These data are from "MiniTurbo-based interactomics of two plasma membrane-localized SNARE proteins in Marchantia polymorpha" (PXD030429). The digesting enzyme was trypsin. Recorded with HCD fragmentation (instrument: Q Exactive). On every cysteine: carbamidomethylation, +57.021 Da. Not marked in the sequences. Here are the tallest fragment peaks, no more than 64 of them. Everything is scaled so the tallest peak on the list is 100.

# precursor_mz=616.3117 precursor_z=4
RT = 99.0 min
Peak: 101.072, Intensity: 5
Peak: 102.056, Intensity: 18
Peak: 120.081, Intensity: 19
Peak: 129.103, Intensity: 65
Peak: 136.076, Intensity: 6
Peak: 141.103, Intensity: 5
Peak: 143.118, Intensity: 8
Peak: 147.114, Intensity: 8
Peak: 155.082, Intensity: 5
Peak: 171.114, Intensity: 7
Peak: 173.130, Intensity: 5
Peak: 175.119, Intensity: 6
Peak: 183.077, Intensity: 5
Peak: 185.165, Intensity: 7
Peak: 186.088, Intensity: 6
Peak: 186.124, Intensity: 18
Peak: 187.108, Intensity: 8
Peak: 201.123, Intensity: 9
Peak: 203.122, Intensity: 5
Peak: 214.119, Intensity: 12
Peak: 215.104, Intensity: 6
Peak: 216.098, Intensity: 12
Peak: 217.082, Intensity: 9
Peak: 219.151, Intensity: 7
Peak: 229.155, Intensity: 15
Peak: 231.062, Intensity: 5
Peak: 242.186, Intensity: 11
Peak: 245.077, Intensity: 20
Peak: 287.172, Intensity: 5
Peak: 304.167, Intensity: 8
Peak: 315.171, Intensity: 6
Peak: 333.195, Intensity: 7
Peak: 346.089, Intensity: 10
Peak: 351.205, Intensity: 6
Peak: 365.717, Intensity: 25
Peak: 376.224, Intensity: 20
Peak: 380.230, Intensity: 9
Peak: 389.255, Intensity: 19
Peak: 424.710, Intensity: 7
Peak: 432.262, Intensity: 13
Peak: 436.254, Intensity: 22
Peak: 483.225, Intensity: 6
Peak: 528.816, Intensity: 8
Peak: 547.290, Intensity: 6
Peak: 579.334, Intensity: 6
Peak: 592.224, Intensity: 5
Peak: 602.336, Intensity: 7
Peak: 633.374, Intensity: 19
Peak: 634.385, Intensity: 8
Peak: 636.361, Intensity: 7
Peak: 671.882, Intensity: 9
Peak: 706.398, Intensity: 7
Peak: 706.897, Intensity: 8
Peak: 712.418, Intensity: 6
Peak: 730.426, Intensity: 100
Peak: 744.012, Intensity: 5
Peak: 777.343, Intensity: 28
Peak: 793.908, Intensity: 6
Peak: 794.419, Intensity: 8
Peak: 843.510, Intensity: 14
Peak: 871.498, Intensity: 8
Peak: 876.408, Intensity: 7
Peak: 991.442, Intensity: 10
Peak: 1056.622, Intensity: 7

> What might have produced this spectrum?
1. GKFVDDDVDEANTGGVIPPGKGFK: near certain, 99%

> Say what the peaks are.
- 147.11: y1 +K
- 351.21: y3 +GF
- 633.37: y6 +PGK
- 730.43: y7 +P
- 365.72: y7++
- 843.51: y8 +I
- 1056.62: y11 +GGV
- 528.82: y11++
- 579.33: y12++ +T
- 636.36: y13++ +N
- 671.88: y14++ +A
- 793.91: y16++ +DE
- 186.12: b2 +GK
- 333.20: b3 +F
- 432.26: b4 +V
- 547.29: b5 +D
- 777.34: b7 +DD
- 876.41: b8 +V
- 991.44: b9 +D
- 129.10: y1-H2O
- 155.08: int(PG)
- 186.09: int(AN)
- 187.11: int(VD-CO)
- 214.12: int(GGV)
- 215.10: int(VD)
- 216.10: int(NT)
- 217.08: int(DE-CO)
- 231.06: int(DD)
- 245.08: int(DE)
- 346.09: int(DDD)
- 380.23: int(PPGK)
- 102.06: imm(E)
- 120.08: imm(F)

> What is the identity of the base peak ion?
m/z 730.426, ion y7, the last 7 residues (PPGKGFK), charge 1+.

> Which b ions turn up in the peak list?
b2, b3, b4, b5, b7, b8 and b9.

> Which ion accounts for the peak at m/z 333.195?
Assignment for m/z 333.195: b3, i.e. the first 3 residues (GKF), charge 1+.

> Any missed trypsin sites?
Number missed: 2, directly after K2 and K21.